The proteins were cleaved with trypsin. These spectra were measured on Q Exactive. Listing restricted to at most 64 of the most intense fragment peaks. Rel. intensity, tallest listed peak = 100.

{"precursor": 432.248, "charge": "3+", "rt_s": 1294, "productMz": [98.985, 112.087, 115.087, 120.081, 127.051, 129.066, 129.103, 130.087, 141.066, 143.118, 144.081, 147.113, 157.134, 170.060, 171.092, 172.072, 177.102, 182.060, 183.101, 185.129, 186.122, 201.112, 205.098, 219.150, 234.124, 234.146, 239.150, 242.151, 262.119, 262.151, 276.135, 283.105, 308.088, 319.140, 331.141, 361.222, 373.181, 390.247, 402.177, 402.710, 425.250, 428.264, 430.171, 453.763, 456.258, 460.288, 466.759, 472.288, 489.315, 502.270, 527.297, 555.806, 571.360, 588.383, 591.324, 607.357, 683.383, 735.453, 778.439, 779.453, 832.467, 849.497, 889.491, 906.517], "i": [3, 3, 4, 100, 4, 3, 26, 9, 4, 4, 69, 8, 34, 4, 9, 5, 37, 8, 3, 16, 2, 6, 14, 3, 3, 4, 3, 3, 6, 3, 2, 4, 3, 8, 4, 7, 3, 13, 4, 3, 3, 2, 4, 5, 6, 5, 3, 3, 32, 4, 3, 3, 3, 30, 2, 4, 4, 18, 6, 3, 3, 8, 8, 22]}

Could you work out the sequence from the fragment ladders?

Neutral precursor mass: 1293.722 Da, from m/z 432.248 at charge 3+.

From the C-terminus, the y series, with water plus one proton (19.018) as its origin:
y1 147.113: +128.095 = K
y2 234.146: +87.033 = S
y3 390.247: +156.101 = R
y4 489.315: +99.068 = V
y5 588.383: +99.068 = V
y6 735.453: +147.070 = F
y7 849.497: +114.044 = N
y8 906.517: +57.020 = G
MH+ - last y ion: 388.21 = an unassigned stretch

The b ladder begins at 1.007 (a proton) and is read from the N-terminus:
b2 185.129: +184.122 = a mass that would fit A + L/I
b3 242.151: +57.022 = G

Across the two ladders, b 242.151 to the complement of y 906.517: 147.07 = F

These singly charged ions give only part of the sequence: {184.122}GFGNFVVRSK.

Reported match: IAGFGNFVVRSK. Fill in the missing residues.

Gap 184.122 -> IA (184.121)
The whole peptide comes to 1293.719 Da, against 1293.722 measured.

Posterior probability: 99%
Annotation: {"immonium R-NH3": 112.087, "immonium F": 120.081, "int. AG": 129.066, "y1-H2O": 129.103, "y1-NH3": 130.087, "y1": 147.113, "a2": 157.134, "int. GN": 172.072, "int. GF-CO": 177.102, "b2": 185.129, "int. GF": 205.098, "int. NF-CO": 234.124, "y2": 234.146, "b3": 242.151, "int. NF": 262.119, "int. AGF": 276.135, "int. FGN": 319.140, "y3": 390.247, "y7(2+)": 425.250, "y8(2+)": 453.763, "y4-NH3": 472.288, "y4": 489.315, "y9(2+)": 527.297, "y10(2+)": 555.806, "y5-NH3": 571.360, "y5": 588.383, "y11(2+)": 591.324, "y6": 735.453, "y7-NH3": 832.467, "y7": 849.497, "y8-NH3": 889.491, "y8": 906.517}